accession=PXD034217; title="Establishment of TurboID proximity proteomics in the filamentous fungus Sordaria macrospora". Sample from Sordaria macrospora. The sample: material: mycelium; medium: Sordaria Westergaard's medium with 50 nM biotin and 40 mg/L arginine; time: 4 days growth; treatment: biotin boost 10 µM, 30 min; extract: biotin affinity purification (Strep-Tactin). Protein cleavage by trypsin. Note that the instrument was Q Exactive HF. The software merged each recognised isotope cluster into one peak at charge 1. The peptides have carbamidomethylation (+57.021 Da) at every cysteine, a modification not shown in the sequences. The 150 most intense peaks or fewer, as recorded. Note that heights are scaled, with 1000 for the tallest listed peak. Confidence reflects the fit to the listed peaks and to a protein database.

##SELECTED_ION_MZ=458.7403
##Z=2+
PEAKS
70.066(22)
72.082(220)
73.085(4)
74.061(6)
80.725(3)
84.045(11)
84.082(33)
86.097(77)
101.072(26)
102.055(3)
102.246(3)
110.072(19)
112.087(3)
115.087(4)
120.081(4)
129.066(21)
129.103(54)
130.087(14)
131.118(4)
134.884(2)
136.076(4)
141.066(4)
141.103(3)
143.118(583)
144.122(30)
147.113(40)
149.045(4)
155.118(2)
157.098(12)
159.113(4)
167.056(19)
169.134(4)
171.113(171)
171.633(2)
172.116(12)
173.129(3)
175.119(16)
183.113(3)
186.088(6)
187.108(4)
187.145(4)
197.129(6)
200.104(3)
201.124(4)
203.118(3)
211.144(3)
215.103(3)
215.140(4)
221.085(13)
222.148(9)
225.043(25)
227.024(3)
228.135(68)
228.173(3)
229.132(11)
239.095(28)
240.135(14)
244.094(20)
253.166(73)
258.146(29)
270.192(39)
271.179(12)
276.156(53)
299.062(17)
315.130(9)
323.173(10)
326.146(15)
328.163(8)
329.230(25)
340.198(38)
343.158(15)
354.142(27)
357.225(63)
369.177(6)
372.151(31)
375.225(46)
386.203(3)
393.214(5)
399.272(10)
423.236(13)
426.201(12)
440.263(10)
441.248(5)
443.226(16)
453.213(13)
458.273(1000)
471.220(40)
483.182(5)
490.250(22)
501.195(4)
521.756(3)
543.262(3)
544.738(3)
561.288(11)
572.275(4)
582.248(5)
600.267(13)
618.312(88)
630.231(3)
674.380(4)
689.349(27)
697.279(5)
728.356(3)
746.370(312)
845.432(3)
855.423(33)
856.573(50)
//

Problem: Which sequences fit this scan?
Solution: AVGAGADVEK (0.99)

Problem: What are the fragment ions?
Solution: 72.082 imm V | 73.085 imm V isotope | 84.045 imm E-H2O | 84.082 imm K-NH3 | 101.072 GA-CO internal | 102.055 imm E | 129.066 GA internal | 129.103 y1-H2O | 130.087 y1-NH3 | 143.118 a2 | 144.122 a2 isotope | 147.113 y1 | 157.098 VG internal | 171.113 b2 | 172.116 b2 isotope | 186.088 GAG internal | 187.108 DV-CO internal | 200.104 AGA internal | 215.103 DV internal | 228.135 b3 | 244.094 GAD internal | 258.146 y2-H2O | 276.156 y2 | 315.130 AGAD internal | 375.225 y3 | 490.250 y4 | 561.288 y5 | 618.312 y6 | 689.349 y7 | 728.356 y8-H2O | 746.370 y8 | 845.432 y9

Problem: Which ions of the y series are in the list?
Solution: y1, y2, y3, y4, y5, y6, y7, y8 and y9.

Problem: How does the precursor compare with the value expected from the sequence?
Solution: The calculated m/z equals 458.7404; accordingly, the error equals -0.1 ppm.

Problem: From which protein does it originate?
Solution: Large ribosomal subunit protein uL4 C-terminal domain-containing protein (SMACR_02606, A0A8S9A057), residues 173 to 182.